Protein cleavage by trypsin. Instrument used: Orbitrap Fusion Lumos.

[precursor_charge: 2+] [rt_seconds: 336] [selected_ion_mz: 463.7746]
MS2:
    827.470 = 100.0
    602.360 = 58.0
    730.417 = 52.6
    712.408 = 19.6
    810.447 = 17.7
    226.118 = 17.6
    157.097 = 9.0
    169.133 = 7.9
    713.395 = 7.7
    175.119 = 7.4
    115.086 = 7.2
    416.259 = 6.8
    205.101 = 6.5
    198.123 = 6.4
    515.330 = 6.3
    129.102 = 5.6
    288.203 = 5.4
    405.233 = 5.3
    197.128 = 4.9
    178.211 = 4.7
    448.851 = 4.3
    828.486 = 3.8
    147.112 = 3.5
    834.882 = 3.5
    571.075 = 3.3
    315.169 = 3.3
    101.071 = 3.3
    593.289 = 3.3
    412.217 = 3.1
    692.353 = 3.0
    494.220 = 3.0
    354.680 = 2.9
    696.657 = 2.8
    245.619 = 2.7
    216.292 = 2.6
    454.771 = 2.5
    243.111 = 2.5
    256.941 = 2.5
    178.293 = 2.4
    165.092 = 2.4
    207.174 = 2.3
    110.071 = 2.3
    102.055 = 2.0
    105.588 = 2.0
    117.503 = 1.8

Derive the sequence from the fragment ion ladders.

Neutral precursor mass: 925.535 Da, from m/z 463.7746 at charge 2+.

y series read C-terminus first; origin at water plus a proton (19.018):
y1 175.119: +156.101 = R
y2 288.203: +113.084 = L/I
y3 416.259: +128.056 = Q
y4 515.330: +99.071 = V
y5 602.360: +87.030 = S
y6 730.417: +128.057 = Q
y7 827.470: +97.053 = P
From the last y ion to the intact peptide (MH+): 99.07 = V

b series read N-terminus first; origin at a proton (1.007):
b2 197.128: +196.121 = a gap, perhaps P + V
b4 412.217: +215.089 = a gap, perhaps N + T, or Q + S

Assigned peptide VPQSVQIR, theoretical mass 925.535 Da. The masses do not tell L from I, so that choice is not read from the ladders.

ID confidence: 0.99
Peak labels: {"immonium Q": 101.07, "a2": 169.13, "y1": 175.12, "b2": 197.13, "internal PQ-CO": 198.12, "internal PQ": 226.12, "y2": 288.20, "y7-H2O++": 405.23, "b4": 412.22, "y3": 416.26, "p-H2O++": 454.77, "y4": 515.33, "y5": 602.36, "y6-H2O": 712.41, "y6-NH3": 713.40, "y6": 730.42, "y7-NH3": 810.45, "y7": 827.47}